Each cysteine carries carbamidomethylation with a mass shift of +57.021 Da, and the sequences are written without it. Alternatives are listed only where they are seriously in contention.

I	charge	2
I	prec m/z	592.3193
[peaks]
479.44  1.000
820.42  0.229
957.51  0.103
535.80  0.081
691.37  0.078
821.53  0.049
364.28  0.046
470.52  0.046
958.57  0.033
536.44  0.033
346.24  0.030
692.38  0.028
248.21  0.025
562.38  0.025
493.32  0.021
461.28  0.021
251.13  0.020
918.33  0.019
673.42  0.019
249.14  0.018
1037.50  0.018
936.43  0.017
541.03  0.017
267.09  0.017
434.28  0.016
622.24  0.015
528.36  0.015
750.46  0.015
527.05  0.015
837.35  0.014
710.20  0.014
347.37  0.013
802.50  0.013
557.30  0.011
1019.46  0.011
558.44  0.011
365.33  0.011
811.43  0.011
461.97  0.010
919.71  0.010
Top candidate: ILHEEQSVTK - 99%
PTMs: none
Molecular formula: C51H86N14O18
Error: -0.3 ppm
Intensity explained: 80%
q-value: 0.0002
Measured neutral mass: 1182.624 Da
Order not fixed by the main ion series: S7-V8, T9-K10
Peak identities: y2 +TK (248.21), y4 +SV (434.28), y5 +Q (562.38), y6 +E (691.37), y7 +E (820.42), y8 +H (957.51), y8^2 (479.44), y9^2 +L (535.80), b3 +ILH (364.28), b4 +E (493.32), b6 +EQ (750.46), b3 13C (365.33), y6 13C (692.38), y7 13C (821.53), y8 13C (958.57)

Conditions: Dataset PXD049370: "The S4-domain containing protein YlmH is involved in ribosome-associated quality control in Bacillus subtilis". Organism of origin: Bacillus subtilis subsp. subtilis str. 168. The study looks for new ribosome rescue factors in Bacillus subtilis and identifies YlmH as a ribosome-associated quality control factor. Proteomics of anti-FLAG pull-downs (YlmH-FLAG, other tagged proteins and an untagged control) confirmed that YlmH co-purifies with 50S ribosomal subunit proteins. Conditions of this sample: strain: 168; material: cells; medium: LB; extract: anti-FLAG affinity pull-down, in-gel tryptic digest. Protease for the digest: trypsin. What were the spectra measured on? Q Exactive Plus. Low-resolution MS/MS; allow 0.5 m/z on fragment masses.